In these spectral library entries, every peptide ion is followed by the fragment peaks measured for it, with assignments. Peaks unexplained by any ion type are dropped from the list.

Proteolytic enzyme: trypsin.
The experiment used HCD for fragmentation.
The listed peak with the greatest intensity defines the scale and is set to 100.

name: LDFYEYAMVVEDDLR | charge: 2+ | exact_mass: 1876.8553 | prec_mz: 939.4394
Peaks
136.076 / 86 Imm-Y | 175.120 / 37 y1 | 229.119 / 51 b2 | 288.204 / 100 y2 | 328.188 / 33 internal-VVE
376.189 / 39 b3 | 746.372 / 57 y6 | 845.439 / 46 y7 | 846.447 / 47 y7 isotope | 976.481 / 76 y8
1047.515 / 67 y9 | 1210.583 / 83 y10 | 1211.577 / 86 y10 isotope | 1339.613 / 60 y11
Chance of being right: 99%

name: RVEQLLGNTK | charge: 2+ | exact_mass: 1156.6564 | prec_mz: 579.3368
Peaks
84.045 / 17 Imm-E-H2O | 84.082 / 100 Imm-K-NH3 | 86.097 / 46 Imm-L/I | 87.056 / 11 Imm-N | 101.072 / 12 Imm-Q
129.103 / 87 y1-H2O | 130.087 / 29 y1-NH3 | 147.113 / 63 y1 | 248.161 / 25 y2 | 419.226 / 17 y4
513.279 / 16 b4 | 570.824 / 30 precursor-NH3^2 | 598.368 / 12 a5 | 626.364 / 27 b5 | 711.452 / 14 a6
739.449 / 21 b6 | 796.469 / 20 b7 | 882.514 / 9 a8 | 910.510 / 21 b8 | 983.560 / 10 y9-H2O
Chance of being right: 99%

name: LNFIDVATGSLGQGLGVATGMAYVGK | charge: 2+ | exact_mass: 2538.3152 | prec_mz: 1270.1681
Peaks
204.134 / 43 y2 | 228.135 / 90 b2 | 234.124 / 15 internal-NF-CO | 262.119 / 22 internal-NF | 303.204 / 30 y3
358.175 / 13 b3-NH3 | 375.204 / 100 b3 | 376.189 / 17 internal-FID | 466.267 / 40 y4 | 490.230 / 22 internal-NFID
537.304 / 39 y5 | 603.317 / 21 b5 | 668.356 / 16 y6 | 702.390 / 17 b6 | 725.364 / 43 y7
773.418 / 14 b7 | 826.421 / 41 y8 | 897.453 / 69 y9 | 996.526 / 16 y10 | 1000.512 / 15 b10-H2O
1053.538 / 50 y11 | 1166.635 / 20 y12 | 1223.652 / 52 y13 | 1408.745 / 52 y15 | 1521.787 / 22 y16
1608.843 / 37 y17 | 1665.874 / 49 y18 | 1766.923 / 43 y19 | 1837.956 / 49 y20 | 2052.030 / 20 y22
Chance of being right: 99%

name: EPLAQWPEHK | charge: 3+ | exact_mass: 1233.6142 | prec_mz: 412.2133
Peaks
86.097 / 100 Imm-L/I | 101.072 / 17 Imm-Q | 102.056 / 4 a1 | 110.072 / 29 Imm-H | 129.103 / 12 y1-H2O
130.087 / 6 y1-NH3 | 147.113 / 10 y1 | 157.134 / 12 internal-LA-CO | 159.092 / 49 Imm-W | 185.129 / 9 internal-LA
200.103 / 22 internal-AQ | 209.092 / 36 b2-H2O | 246.632 / 4 y4-H2O^2 | 255.638 / 7 y4^2 | 266.161 / 12 y2-H2O
267.109 / 6 internal-EH | 284.172 / 30 y2 | 313.188 / 6 internal-LAQ | 322.176 / 4 b3-H2O | 364.162 / 9 internal-PEH
395.206 / 7 y3-H2O | 403.702 / 7 y6-H2O^2 | 404.195 / 9 y6-NH3^2 | 448.224 / 5 y7^2 | 492.257 / 6 y4-H2O
510.268 / 44 y4 | 696.347 / 19 y5 | 807.381 / 5 y6-NH3
Chance of being right: 99%